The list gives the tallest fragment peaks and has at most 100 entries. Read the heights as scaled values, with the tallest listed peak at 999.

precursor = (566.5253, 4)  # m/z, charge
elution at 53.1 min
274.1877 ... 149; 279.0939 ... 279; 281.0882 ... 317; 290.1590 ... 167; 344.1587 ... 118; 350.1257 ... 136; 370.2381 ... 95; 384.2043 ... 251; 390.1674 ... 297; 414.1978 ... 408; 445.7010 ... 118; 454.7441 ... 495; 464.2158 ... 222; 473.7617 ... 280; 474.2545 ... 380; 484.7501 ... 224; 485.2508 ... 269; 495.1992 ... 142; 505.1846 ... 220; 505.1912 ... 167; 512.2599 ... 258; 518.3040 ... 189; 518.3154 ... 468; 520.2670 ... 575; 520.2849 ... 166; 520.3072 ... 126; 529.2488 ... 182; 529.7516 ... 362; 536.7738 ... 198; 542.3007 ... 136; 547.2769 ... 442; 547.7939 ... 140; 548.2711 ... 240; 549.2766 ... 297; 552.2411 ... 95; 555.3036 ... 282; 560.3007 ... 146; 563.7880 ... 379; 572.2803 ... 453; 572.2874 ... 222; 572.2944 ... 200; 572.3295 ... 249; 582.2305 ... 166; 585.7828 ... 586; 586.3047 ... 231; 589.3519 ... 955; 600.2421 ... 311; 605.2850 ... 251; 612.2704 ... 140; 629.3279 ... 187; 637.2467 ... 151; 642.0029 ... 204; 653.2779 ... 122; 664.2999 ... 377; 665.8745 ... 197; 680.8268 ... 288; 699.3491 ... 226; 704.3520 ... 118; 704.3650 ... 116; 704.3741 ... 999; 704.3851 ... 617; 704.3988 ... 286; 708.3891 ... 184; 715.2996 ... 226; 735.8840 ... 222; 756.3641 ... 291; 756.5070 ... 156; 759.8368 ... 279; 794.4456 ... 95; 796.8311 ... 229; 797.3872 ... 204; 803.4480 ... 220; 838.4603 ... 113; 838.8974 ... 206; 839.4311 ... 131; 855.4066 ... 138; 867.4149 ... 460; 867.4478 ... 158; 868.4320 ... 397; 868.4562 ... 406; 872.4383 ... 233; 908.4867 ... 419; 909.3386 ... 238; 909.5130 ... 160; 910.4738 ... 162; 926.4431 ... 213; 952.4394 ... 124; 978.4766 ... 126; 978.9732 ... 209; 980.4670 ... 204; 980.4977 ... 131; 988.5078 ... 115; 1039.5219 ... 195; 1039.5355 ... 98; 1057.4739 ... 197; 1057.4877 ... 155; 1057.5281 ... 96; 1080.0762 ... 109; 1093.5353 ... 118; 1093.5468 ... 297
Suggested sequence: HTKDELIAMMPEYDAMIVR
Est. probability: 90%
Modified residues: none
Elemental formula: C98H159N25O30S3
Error: -5.6 ppm
Matched intensity: 26%
Bonds covered: 8 of 18
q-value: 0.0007
Species: Candidatus Lokiarchaeum
Neutral mass: 2262.072 Da
Assigned peaks: y2 = 274.1877, y3-NH3 = 370.2381, internal PEY = 390.1674, b8++ = 454.7441, internal PEYD = 505.1912, y4 = 518.3154, b9++ = 520.2670, y9++ = 547.2769, y5-NH3 = 572.3295, b10++ = 585.7828, y5 = 589.3519, y6 = 704.3741, y7 = 867.4478, b8 = 908.4867, y8-H2O = 978.4766, b9 = 1039.5219, y9 = 1093.5353

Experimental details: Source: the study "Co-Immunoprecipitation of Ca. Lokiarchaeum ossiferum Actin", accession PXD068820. The sample derives from Candidatus Lokiarchaeum ossiferum. Digestion was done with trypsin. Note that the instrument was timsTOF HT.